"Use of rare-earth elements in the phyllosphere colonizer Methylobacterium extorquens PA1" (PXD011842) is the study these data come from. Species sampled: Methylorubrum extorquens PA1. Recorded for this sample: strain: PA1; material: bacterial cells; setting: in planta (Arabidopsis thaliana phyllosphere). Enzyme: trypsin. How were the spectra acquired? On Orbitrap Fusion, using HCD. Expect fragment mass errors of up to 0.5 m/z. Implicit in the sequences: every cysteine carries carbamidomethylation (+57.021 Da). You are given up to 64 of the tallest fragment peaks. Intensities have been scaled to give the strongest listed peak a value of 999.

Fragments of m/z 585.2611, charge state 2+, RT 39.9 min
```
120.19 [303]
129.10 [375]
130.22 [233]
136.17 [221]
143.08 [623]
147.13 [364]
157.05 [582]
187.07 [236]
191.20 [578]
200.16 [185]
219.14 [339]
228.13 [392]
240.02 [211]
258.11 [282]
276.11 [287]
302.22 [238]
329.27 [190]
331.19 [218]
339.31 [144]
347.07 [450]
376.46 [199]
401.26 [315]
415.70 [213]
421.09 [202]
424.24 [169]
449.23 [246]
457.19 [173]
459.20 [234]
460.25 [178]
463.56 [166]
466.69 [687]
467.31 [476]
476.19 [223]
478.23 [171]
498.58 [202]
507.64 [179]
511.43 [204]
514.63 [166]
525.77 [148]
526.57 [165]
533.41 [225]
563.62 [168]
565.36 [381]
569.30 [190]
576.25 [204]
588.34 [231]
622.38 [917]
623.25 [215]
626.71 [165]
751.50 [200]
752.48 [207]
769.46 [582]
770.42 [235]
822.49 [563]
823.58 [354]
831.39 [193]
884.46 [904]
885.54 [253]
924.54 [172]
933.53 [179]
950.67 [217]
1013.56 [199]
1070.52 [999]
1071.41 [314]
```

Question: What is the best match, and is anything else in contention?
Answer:
#1 VGEDFGSMAEK - near certain, 99%

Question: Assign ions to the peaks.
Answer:
- 120.19: immonium F
- 129.10: a2 or y1-H2O
- 147.13: y1
- 157.05: b2
- 276.11: y2
- 329.27: y3-H2O
- 401.26: b4
- 478.23: y4
- 565.36: y5
- 576.25: parent-H2O++
- 622.38: y6
- 623.25: y6 13C
- 769.46: y7
- 770.42: y7 13C
- 884.46: y8
- 885.54: y8 13C
- 1013.56: y9
- 1070.52: y10
- 1071.41: y10 13C

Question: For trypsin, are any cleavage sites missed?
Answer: It has none.

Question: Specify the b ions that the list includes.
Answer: b2 and b4.

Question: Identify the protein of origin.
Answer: 3-deoxy-D-manno-oct-2-ulosonic acid (Kdo) hydroxylase (TK0001_0757, A0A2N9AJ37), residues 194 to 204; the same sequence is also encoded elsewhere (other genes: 2).